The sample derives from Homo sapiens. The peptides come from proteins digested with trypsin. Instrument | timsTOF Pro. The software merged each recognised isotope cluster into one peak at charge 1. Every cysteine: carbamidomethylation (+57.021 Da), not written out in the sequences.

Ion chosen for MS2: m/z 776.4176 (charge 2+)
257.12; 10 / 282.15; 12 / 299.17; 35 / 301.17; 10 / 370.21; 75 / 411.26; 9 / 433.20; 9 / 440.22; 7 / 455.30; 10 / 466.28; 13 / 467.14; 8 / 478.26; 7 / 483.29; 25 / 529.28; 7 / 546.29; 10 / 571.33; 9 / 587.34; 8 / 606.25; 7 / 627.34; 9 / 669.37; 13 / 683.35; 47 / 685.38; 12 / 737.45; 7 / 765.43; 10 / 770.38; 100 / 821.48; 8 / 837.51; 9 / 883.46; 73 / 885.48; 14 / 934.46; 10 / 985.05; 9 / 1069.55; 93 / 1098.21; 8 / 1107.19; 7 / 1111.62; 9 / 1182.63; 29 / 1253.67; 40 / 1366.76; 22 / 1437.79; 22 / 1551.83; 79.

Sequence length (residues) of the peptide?
Residue count: 13.

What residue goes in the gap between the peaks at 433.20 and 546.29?
For a gap of 113.09, the match is leucine or isoleucine (L/I), with residue mass 113.08.

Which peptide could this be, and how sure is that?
{"NALALWLSHLEER": "high"}

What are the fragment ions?
770.38 (y6), 1069.55 (y8), 1551.83 (parent), 370.21 (b4), 883.46 (y7), 683.35 (y5), 1253.67 (y10), 299.17 (b3), 1182.63 (y9), 483.29 (b5), 1437.79 (y12), 1366.76 (y11), 669.37 (b6), 282.15 (b3-17), 765.43 (b7-17), 455.30 (a5), 546.29 (y4), 433.20 (y3), 627.34 (y10^2)

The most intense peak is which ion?
Peak at m/z 770.38, assigned y6: the last 6 residues (SHLEER), charge 1+.

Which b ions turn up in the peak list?
b3, b4, b5 and b6.